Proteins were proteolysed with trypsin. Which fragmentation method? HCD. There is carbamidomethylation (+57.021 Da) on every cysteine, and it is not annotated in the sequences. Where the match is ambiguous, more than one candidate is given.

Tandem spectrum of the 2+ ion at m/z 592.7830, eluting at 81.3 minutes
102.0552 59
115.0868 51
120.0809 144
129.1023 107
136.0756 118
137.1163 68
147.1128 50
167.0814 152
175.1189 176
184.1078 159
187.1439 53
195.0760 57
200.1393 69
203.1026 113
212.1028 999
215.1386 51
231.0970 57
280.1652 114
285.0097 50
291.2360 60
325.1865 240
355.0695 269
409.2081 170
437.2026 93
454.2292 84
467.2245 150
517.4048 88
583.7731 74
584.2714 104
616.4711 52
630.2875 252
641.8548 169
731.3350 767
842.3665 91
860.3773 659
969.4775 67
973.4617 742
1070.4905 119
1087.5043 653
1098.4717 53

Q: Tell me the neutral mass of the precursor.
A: The expression (m/z − 1.00728) × 2 evaluates to 1183.551 Da.

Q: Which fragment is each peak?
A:
  175.1189 y1+ +R
  467.2245 y3+ +YE
  630.2875 y4+ +Y
  731.3350 y5+ +T
  860.3773 y6+ +E
  973.4617 y7+ +L
  1087.5043 y8+ +N
  212.1028 b2+ +PN
  325.1865 b3+ +L
  454.2292 b4+ +E
  842.3665 y6-H2O+
  195.0760 b2-NH3+
  437.2026 b4-NH3+
  184.1078 a2+
  583.7731 precursor-H2O++
  584.2714 precursor-NH3++
  203.1026 internal ET-CO
  231.0970 internal ET
  102.0552 immonium E
  136.0756 immonium Y

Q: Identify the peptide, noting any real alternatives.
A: PNLETYYER
Match confidence: near certain, 99%

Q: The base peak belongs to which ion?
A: m/z 212.1028 corresponds to b2+, i.e. the first 2 residues (PN), charge 1+.

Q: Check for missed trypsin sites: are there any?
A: No.